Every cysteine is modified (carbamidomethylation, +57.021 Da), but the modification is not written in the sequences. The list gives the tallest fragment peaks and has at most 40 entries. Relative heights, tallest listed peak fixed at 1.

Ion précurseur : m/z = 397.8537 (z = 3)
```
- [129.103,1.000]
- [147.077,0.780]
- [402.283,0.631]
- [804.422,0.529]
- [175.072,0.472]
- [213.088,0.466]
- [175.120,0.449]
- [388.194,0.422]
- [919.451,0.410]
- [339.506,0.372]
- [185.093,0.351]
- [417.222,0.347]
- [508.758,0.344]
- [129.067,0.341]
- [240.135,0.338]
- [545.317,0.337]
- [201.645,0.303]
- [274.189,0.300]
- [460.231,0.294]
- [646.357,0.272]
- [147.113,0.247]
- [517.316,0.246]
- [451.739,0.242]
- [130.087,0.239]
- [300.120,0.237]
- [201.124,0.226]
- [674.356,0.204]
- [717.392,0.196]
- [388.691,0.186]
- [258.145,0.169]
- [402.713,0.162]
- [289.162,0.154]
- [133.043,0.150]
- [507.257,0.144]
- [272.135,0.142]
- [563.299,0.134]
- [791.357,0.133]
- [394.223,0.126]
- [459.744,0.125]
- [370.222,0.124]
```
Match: CEDLEKQNR
ID confidence: almost certain
Calculated monoisotopic mass: 1190.5350 Da
Error: +3.6 ppm
Intensity explained: 19%
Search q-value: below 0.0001
Labelled peaks: 133.043 is a1 | 175.120 is y1 | 272.135 is y2-NH3 | 289.162 is y2 | 394.223 is y6^2 | 417.222 is y3 | 451.739 is y7^2 | 507.257 is y8-H2O^2 | 545.317 is y4 | 674.356 is y5

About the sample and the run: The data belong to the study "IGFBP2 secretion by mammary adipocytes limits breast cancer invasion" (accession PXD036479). The sample was obtained from Homo sapiens. Sample conditions: material: conditioned medium; extract: GFP-trap immunoprecipitation after DTBP cross-linking. Enzyme: trypsin. Fragment spectra were generated by HCD and measured on Q Exactive HF.